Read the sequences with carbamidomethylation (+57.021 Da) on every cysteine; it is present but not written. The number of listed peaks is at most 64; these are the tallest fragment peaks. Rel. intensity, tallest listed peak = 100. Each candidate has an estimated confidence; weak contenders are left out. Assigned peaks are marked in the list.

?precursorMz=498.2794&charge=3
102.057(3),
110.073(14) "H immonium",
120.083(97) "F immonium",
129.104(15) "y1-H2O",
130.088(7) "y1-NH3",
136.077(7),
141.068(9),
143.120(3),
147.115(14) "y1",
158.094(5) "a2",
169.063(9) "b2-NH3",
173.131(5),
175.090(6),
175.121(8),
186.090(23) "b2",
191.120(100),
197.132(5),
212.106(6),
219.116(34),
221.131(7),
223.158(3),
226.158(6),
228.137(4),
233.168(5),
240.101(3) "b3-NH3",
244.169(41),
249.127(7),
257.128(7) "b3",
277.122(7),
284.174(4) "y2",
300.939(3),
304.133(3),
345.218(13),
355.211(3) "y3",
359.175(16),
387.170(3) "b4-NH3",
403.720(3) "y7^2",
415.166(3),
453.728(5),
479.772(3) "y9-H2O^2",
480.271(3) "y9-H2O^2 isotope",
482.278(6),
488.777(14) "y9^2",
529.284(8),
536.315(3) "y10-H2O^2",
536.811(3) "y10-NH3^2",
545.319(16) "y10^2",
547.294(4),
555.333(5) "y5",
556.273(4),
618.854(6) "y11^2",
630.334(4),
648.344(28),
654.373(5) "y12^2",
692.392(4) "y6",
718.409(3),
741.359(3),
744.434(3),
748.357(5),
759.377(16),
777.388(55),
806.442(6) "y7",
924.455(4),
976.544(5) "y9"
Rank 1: ANAFLGINHSIAHK - 0.80; ANAFLGINHSLAHK - 0.15
I/L variants: identical fragment masses.
Neutral mass: 1491.816 Da

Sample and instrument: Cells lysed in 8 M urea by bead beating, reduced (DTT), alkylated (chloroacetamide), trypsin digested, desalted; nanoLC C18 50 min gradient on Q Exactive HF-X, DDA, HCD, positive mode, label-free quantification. Sample details: material: bacterial cells; medium: meat simulation medium; time: exponential growth phase. Digestion protease: trypsin. Acquisition details: instrument Q Exactive HF-X, fragmentation HCD.